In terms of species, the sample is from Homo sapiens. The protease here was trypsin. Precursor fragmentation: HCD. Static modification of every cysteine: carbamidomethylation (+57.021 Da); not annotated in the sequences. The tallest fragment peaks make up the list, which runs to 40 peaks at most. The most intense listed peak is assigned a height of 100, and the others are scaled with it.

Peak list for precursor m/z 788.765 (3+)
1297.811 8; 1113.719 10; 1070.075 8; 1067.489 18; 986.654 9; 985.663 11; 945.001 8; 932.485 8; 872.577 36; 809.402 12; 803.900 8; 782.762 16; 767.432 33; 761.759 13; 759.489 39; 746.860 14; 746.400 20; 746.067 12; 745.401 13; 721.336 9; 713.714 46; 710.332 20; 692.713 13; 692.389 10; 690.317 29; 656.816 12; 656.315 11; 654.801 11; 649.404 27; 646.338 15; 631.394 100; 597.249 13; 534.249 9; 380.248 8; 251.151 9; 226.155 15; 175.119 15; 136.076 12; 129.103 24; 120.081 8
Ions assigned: y5 at 631.394, y19+++ at 713.714, y6 at 759.489, y7 at 872.577, precursor-CH4SO+++ at 767.432, b13++ at 690.317, y12++ at 649.404, y20+++ isotope at 746.400, b9 at 1067.489, precursor-H2O+++ at 782.762, b2 at 226.155, y1 at 175.119, b14++ at 746.860, y20+++ at 746.067, y8 at 985.663, b12++ at 654.801, y10 at 1113.719, internal-HL at 251.151, b9++ at 534.249, y19++ at 1070.075, y17++ at 945.001, immonium F at 120.081, y12 at 1297.811, y6++ at 380.248
Putative peptide: KPHLM[Oxidation]AEDEPSGALLKPLVFR (almost certain, 99%)
Mods: oxidation on M5
Elemental formula: C107H174N28O30S
Intensity explained: 72%
Backbone bonds with an ion: 11 of 20
Precursor neutral mass: 2363.273 Da